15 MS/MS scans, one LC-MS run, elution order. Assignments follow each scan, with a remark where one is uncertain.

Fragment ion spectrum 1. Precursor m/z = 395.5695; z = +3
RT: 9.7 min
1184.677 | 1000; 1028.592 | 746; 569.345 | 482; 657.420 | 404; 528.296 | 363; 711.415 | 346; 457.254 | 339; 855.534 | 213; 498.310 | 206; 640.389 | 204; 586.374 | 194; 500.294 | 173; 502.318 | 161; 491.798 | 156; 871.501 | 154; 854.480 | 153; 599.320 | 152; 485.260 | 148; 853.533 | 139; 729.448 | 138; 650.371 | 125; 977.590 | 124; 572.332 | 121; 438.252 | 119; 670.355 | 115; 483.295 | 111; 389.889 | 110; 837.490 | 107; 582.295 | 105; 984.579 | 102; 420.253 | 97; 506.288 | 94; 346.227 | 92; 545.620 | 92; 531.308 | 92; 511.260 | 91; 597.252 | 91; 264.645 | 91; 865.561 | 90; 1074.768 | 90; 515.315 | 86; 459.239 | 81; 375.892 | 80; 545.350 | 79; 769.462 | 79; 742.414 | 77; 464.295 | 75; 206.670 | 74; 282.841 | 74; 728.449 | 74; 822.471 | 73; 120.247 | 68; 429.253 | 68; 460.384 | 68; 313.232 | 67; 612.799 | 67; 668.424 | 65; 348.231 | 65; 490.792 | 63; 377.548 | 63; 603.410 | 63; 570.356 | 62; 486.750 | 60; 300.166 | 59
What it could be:
1) RTAQAAAALRR | 0.99
Matched peaks: 264.645 is b5++ | 300.166 is b6++ | 389.889 is parent-NH3+++ | 420.253 is y8-NH3++ | 429.253 is a4+ | 457.254 is b4+ | 498.310 is y4-NH3+ | 500.294 is a5+ | 506.288 is y10-NH3++ | 511.260 is b5-NH3+ | 528.296 is b5+ | 569.345 is y5-NH3+ | 582.295 is b6-NH3+ | 586.374 is y5+ | 599.320 is b6+ | 640.389 is y6-NH3+ | 657.420 is y6+ | 670.355 is b7+ | 711.415 is y7-NH3+ | 728.449 is y7+ | 854.480 is b9+ | 1028.592 is y10+

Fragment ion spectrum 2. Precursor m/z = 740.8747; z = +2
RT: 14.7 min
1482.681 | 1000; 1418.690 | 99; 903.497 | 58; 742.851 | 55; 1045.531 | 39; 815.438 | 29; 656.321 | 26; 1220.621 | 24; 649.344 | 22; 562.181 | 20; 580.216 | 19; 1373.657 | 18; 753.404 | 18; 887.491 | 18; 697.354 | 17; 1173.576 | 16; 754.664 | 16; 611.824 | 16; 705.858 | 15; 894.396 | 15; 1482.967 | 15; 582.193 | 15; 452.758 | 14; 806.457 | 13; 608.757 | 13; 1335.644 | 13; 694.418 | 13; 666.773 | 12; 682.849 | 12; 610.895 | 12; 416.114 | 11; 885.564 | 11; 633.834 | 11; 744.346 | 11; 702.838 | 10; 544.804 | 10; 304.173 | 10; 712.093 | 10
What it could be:
1) AVHEAASPSQTVQR | 0.60
Matched peaks: 815.438 is y7+ | 1173.576 is y11+

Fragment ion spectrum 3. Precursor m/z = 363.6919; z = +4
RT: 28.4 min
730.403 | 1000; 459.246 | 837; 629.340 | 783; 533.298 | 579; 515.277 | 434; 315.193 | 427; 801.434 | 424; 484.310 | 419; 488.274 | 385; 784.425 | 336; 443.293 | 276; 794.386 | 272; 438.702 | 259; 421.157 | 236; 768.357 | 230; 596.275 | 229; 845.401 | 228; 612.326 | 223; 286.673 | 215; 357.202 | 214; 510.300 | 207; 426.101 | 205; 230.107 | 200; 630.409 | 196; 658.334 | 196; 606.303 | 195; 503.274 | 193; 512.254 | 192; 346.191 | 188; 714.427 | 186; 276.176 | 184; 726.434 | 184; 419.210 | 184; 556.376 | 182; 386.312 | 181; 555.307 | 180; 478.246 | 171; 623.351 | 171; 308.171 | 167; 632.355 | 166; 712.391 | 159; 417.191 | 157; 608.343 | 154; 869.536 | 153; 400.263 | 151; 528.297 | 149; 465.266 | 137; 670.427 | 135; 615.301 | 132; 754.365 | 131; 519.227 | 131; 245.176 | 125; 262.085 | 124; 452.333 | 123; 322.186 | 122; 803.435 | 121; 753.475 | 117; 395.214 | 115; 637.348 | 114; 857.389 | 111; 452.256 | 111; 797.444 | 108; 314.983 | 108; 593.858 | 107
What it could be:
1) FKM(+15.99)PDM(+15.99)NIKAPK | 0.90
Matched peaks: 276.176 is b2+ | 395.214 is a3+ | 443.293 is y4+ | 515.277 is y9++ | 556.376 is y5+ | 596.275 is b10-NH3++ | 670.427 is y6+

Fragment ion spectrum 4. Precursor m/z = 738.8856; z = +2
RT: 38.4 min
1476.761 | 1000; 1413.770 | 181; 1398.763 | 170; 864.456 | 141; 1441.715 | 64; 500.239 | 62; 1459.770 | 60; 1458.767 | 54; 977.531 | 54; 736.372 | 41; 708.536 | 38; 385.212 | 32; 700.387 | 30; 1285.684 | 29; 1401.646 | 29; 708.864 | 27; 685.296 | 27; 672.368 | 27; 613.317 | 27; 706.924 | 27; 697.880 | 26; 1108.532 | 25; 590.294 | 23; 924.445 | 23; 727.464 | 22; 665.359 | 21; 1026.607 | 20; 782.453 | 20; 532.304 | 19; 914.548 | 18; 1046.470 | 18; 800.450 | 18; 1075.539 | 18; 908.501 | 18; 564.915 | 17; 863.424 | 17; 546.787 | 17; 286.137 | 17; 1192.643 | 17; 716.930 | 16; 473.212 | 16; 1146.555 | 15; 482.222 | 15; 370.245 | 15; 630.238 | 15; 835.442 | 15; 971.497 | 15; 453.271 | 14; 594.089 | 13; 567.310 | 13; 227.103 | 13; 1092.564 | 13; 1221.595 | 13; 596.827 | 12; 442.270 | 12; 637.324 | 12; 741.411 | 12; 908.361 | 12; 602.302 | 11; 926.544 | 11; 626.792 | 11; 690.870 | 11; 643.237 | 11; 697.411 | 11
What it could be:
1) GDIVDIKGM(+15.99)GTVQK | 0.90
Matched peaks: 286.137 is b3+ | 385.212 is b4+ | 482.222 is b5-H2O+ | 500.239 is b5+ | 532.304 is y5+ | 546.787 is y10++ | 613.317 is b6+ | 672.368 is y7-CH4SO+ | 736.372 is y7+ | 741.411 is b7+ | 864.456 is y8+ | 977.531 is y9+ | 1075.539 is y10-NH3+ | 1092.564 is y10+ | 1476.761 is parent+

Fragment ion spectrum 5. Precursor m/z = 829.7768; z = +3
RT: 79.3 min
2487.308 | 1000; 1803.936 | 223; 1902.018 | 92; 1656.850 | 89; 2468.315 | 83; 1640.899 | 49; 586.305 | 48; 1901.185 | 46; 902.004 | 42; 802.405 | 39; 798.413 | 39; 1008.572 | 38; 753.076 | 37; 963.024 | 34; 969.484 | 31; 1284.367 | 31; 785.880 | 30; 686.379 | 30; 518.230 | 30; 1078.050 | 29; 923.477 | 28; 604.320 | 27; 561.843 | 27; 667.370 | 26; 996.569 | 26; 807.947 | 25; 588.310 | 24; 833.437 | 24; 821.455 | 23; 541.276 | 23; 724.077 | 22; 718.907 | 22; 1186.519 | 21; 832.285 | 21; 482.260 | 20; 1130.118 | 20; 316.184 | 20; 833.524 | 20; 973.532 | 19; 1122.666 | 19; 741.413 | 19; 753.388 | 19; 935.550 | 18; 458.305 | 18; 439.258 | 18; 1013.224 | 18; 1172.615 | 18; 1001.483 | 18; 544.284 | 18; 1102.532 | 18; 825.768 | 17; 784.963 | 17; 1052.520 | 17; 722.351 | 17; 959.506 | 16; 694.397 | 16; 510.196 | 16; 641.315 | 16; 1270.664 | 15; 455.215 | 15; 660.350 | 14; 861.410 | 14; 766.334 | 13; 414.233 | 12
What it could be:
1) ETIELVHTEPTDVAQLPSRVPR | 0.60
Matched peaks: 316.184 is a3+ | 455.215 is b4-H2O+ | 561.843 is y10++ | 586.305 is b5+ | 667.370 is b6-H2O+ | 694.397 is y6-NH3+ | 753.076 is y20+++ | 833.437 is y15++ | 923.477 is b8+ | 1052.520 is b9+ | 1122.666 is y10+ | 1902.018 is y17+ | 2487.308 is parent+

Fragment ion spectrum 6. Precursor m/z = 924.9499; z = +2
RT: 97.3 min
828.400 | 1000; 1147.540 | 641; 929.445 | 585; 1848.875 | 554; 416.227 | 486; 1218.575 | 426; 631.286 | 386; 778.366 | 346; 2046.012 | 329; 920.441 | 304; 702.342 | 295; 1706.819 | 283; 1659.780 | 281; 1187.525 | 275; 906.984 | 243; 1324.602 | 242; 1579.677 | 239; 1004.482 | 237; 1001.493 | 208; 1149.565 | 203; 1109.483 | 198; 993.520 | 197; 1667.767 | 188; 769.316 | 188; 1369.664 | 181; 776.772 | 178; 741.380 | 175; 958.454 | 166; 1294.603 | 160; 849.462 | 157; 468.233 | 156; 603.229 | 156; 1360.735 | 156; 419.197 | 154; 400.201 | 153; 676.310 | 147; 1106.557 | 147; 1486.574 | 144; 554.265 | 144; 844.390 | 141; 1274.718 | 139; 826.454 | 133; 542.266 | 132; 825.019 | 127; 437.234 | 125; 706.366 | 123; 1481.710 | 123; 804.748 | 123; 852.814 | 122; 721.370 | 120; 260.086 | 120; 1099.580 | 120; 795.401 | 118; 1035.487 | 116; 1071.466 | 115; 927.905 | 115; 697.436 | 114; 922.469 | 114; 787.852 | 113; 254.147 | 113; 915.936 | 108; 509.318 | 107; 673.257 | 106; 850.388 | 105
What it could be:
1) AAPEVYAFATPEWPGSR | 0.90
Matched peaks: 416.227 is y4+ | 702.342 is b7+ | 828.400 is y7+ | 915.936 is parent-H2O++ | 920.441 is b9+ | 929.445 is y8+ | 1147.540 is y10+ | 1218.575 is y11+ | 1706.819 is y15+ | 1848.875 is parent+

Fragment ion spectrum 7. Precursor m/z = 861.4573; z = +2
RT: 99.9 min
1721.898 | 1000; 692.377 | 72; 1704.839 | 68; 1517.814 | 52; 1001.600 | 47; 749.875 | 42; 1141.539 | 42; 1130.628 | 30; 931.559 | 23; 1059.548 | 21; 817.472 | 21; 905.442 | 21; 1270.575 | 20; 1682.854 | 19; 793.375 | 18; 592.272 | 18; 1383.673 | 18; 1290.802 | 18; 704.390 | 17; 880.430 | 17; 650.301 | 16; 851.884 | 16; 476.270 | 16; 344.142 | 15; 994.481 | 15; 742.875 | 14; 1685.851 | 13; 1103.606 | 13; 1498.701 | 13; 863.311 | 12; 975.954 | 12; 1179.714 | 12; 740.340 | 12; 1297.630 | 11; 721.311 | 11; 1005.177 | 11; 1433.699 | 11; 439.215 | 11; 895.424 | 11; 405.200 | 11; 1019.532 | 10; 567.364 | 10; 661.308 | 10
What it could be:
1) GFGSDKEAILDIITSR | 0.90
Matched peaks: 592.272 is b6+ | 704.390 is y6+ | 721.311 is b7+ | 817.472 is y7+ | 905.442 is b9+ | 1001.600 is y9+ | 1130.628 is y10+ | 1517.814 is y14+ | 1721.898 is parent+

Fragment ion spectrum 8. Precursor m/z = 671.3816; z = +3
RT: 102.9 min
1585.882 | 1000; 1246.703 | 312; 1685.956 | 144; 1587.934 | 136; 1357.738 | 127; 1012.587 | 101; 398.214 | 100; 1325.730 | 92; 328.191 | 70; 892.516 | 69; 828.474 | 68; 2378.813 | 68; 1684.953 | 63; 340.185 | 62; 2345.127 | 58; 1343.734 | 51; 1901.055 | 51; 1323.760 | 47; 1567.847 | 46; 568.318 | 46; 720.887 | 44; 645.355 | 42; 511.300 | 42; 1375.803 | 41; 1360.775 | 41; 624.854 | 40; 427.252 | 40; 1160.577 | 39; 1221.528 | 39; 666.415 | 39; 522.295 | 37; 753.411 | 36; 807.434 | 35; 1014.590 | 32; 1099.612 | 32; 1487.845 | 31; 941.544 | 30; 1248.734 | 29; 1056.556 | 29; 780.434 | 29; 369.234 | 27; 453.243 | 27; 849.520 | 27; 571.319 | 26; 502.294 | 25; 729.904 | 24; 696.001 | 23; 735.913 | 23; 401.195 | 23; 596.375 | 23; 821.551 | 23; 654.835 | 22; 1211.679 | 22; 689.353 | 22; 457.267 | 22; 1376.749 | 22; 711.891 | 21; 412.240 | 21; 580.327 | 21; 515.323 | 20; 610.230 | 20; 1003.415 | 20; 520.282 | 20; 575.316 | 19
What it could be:
1) IDVVPIEPHALFLGIHGGK | 0.99
Matched peaks: 328.191 is b3+ | 340.185 is internal PIE | 398.214 is y4+ | 427.252 is b4+ | 511.300 is y5+ | 568.318 is y6+ | 735.913 is y14-H2O++ | 828.474 is y8+ | 892.516 is y17++ | 941.544 is y9+ | 1012.587 is y10+ | 1246.703 is y12+ | 1357.738 is y13-H2O+ | 1567.847 is y15-H2O+ | 1585.882 is y15+ | 1684.953 is y16+

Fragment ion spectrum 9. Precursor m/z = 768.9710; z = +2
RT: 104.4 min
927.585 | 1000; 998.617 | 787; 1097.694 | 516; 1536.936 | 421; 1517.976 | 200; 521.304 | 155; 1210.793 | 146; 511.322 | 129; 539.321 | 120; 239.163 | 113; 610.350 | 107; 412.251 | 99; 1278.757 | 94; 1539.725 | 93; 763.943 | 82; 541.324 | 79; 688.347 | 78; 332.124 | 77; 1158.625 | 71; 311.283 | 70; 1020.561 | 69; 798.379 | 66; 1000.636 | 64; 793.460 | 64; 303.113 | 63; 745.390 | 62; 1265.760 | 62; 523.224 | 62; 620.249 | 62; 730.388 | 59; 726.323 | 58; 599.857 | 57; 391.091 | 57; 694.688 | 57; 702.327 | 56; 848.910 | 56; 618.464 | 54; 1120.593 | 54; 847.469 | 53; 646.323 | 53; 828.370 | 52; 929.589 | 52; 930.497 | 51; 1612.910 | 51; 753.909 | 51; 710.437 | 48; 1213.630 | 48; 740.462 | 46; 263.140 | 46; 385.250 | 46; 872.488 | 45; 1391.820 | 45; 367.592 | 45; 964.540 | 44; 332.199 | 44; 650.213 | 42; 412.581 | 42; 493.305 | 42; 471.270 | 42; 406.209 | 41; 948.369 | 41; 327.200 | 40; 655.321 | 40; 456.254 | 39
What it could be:
1) GPATLVAPASVITIVK | 0.90
Matched peaks: 511.322 is a6+ | 521.304 is b6-H2O+ | 539.321 is b6+ | 610.350 is b7+ | 740.462 is y15++ | 847.469 is b10-H2O+ | 927.585 is y9+ | 964.540 is b11+ | 998.617 is y10+ | 1097.694 is y11+ | 1210.793 is y12+ | 1536.936 is parent+

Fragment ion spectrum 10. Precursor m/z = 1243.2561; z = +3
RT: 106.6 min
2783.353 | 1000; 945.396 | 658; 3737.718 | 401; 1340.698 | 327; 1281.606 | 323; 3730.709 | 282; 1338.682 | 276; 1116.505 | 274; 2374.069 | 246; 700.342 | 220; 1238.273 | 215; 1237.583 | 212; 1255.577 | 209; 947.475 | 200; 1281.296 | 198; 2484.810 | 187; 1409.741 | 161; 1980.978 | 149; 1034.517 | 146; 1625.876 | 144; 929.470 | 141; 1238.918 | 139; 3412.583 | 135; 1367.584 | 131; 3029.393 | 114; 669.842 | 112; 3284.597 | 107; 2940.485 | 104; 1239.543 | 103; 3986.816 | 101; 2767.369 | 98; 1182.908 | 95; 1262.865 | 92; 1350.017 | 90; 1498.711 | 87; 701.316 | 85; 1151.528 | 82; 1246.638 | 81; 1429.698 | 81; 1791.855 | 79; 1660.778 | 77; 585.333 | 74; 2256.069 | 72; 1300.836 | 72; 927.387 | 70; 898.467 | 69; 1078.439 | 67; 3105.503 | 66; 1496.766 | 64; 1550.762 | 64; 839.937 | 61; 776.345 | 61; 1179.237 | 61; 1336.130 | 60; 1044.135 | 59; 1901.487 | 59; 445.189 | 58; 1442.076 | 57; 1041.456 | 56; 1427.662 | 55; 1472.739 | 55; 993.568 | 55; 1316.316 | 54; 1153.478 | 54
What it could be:
1) AEPM(+15.99)PSASSAPPASSLYSSPVNSSAPLAEDIDPELAR | 0.60
Matched peaks: 585.333 is y5+ | 669.842 is y12++ | 927.387 is b10-H2O+ | 945.396 is b10+ | 947.475 is y18++ | 1034.517 is y20++ | 1237.583 is parent-NH3+++ | 1338.682 is y12+ | 1409.741 is y13+ | 1496.766 is y14+ | 1980.978 is y19+ | 2783.353 is y27+ | 3412.583 is y34-H2O+

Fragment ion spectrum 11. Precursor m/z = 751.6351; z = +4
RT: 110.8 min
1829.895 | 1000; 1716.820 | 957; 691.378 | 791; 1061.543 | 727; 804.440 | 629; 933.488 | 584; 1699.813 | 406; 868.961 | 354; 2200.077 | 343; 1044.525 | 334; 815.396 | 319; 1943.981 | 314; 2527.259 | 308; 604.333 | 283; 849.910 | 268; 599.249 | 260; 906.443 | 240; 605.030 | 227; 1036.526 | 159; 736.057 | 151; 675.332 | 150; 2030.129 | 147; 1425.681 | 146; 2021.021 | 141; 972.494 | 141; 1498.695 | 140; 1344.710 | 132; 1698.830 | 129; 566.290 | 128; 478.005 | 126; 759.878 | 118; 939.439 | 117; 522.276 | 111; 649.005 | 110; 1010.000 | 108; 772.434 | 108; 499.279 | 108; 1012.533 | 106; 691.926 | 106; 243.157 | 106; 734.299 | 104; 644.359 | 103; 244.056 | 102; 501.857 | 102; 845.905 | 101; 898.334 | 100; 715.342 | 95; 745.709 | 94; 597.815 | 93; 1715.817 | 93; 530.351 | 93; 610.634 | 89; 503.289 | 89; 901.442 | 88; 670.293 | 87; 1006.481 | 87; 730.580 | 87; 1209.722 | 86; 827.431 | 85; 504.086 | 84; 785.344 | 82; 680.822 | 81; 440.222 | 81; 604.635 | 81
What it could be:
1) RLESNKPAGDVDM(+15.99)SLSLLQEISSLQEK | 0.90
Matched peaks: 499.279 is y4-H2O+ | 522.276 is y9-H2O++ | 604.333 is y5+ | 610.634 is b17+++ | 644.359 is y11++ | 715.342 is b13++ | 804.440 is y7+ | 815.396 is b15++ | 849.910 is b16-H2O++ | 906.443 is b17-H2O++ | 933.488 is y8+ | 1044.525 is y9-NH3+ | 1061.543 is y9+ | 1498.695 is b14-H2O+ | 1698.830 is b16-H2O+ | 1699.813 is b16-NH3+ | 1716.820 is b16+ | 1829.895 is b17+ | 2200.077 is b20+

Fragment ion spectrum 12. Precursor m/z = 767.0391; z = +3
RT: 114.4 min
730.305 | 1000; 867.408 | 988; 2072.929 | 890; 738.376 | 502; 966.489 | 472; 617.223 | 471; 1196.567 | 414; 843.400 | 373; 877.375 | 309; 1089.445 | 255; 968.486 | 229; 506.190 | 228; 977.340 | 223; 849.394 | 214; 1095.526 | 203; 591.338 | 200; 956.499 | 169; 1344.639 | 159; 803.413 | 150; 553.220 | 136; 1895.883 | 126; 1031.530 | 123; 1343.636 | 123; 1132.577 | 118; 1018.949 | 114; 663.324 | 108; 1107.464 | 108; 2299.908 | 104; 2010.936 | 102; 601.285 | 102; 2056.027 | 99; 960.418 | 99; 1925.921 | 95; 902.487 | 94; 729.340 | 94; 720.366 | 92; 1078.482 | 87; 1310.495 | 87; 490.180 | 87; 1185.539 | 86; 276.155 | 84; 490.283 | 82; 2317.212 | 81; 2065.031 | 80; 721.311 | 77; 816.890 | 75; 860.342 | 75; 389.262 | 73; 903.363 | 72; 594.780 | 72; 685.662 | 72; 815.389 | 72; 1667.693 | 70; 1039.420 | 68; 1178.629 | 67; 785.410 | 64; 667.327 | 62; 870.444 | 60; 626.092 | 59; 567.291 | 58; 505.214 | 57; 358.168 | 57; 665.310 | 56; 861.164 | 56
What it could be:
1) LIPEM(+15.99)DQIFTEVEM(+15.99)TTLEK | 0.99
Matched peaks: 276.155 is y2+ | 490.283 is y4+ | 591.338 is y5+ | 617.223 is internal PEM(+15.99)DQ | 663.324 is y11-H2O++ | 720.366 is y6-H2O+ | 729.340 is y18+++ | 730.305 is internal PEM(+15.99)DQI | 738.376 is y6+ | 803.413 is y7-CH4SO+ | 843.400 is b7+ | 849.394 is y7-H2O+ | 867.408 is y7+ | 902.487 is y8-CH4SO+ | 966.489 is y8+ | 1031.530 is y9-CH4SO+ | 1078.482 is y9-NH3+ | 1095.526 is y9+ | 1132.577 is y10-CH4SO+ | 1196.567 is y10+ | 1343.636 is y11+ | 1344.639 is y11+ iso1 | 2072.929 is y17+

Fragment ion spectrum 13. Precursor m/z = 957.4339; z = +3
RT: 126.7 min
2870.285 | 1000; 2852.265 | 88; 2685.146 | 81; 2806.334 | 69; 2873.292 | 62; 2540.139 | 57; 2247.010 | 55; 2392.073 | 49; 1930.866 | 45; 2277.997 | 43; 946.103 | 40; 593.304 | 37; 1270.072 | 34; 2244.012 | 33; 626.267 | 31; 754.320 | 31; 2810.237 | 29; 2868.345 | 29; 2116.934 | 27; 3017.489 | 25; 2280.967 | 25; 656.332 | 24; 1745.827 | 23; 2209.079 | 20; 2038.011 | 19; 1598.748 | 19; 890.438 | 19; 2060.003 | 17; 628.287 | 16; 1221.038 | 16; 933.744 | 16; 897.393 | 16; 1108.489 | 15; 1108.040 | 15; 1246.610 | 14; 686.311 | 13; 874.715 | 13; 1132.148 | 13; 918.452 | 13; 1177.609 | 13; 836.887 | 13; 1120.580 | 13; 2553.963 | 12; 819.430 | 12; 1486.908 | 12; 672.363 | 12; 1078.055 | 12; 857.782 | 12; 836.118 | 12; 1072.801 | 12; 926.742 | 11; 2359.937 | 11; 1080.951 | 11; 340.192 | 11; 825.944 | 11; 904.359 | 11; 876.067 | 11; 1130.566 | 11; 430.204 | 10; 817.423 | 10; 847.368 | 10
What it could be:
1) ALM(+15.99)FM(+15.99)QWGQFIDHDLDFSPESPAR | 0.90
Matched peaks: 626.267 is b5+ | 656.332 is y6+ | 754.320 is b6+ | 890.438 is y8+ | 1221.038 is b20++ | 1270.072 is y21++ | 1598.748 is y14+ | 1745.827 is y15+ | 1930.866 is y17+ | 2116.934 is y18+ | 2392.073 is y20+ | 2870.285 is parent+

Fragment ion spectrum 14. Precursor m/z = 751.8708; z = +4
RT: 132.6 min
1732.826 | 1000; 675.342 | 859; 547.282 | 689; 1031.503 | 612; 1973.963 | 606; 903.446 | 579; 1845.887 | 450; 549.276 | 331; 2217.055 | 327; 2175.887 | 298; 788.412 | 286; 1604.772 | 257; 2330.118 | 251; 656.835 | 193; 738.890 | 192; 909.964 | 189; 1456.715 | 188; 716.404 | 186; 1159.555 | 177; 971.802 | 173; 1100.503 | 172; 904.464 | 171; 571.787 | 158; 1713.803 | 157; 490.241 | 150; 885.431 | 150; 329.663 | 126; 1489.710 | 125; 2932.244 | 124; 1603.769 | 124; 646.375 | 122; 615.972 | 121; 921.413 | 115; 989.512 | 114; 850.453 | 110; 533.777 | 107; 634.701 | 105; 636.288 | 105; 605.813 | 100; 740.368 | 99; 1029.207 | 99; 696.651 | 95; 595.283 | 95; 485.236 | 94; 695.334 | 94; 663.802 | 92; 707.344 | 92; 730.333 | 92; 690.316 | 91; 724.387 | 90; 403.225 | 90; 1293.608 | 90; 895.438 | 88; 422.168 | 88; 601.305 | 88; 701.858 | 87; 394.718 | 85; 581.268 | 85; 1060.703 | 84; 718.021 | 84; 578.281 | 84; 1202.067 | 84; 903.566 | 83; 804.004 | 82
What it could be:
1) M(+15.99)KGKDNFLFITYEELQQDLQGSVER | 0.99
Matched peaks: 329.663 is y6-NH3++ | 394.718 is y7++ | 403.225 is y3+ | 547.282 is y5+ | 549.276 is b9++ | 578.281 is b14+++ | 605.813 is b10++ | 615.972 is b15+++ | 675.342 is y6+ | 690.316 is b6+ | 788.412 is y7+ | 885.431 is y8-H2O+ | 903.446 is y8+ | 1031.503 is y9+ | 1100.503 is b18-NH3++ | 1159.555 is y10+ | 1456.715 is b12-H2O+ | 1603.769 is b13+ | 1732.826 is b14+ | 1845.887 is b15+ | 1973.963 is b16+ | 2217.055 is b18+ | 2330.118 is b19+

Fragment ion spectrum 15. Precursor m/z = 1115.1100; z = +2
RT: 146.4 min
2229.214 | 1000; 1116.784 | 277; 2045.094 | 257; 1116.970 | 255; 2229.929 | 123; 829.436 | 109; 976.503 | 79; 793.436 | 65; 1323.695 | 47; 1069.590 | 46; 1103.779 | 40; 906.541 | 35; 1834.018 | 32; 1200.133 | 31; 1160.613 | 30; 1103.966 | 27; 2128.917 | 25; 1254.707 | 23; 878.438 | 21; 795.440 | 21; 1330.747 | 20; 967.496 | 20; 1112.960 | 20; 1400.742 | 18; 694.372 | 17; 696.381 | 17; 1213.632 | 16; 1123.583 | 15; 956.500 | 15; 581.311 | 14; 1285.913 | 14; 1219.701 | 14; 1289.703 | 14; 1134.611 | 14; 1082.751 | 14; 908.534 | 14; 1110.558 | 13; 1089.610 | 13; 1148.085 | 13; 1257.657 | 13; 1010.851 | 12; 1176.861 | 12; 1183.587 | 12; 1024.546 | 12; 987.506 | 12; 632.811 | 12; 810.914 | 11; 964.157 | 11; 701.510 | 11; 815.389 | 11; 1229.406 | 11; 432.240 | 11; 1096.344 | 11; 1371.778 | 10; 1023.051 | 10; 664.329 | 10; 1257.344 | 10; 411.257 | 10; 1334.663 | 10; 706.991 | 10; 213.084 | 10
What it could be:
1) LAPDPSLVIYAIFPSGGVVADK | 0.90
Matched peaks: 432.240 is y4+ | 694.372 is b7+ | 793.436 is b8+ | 829.436 is y9+ | 906.541 is b9+ | 976.503 is y10+ | 1023.051 is y20++ | 1069.590 is b10+ | 1089.610 is y11+ | 1160.613 is y12+ | 1323.695 is y13+ | 2045.094 is y20+ | 2229.214 is parent+

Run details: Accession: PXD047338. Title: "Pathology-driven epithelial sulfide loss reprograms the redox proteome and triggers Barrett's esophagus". Sample from Homo sapiens. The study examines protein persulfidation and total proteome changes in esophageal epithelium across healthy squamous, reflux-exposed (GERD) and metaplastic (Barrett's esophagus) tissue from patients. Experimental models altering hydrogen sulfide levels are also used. Recorded for this sample: material: esophageal biopsy. Proteins were cut into peptides with trypsin. These spectra were measured on timsTOF Pro 2.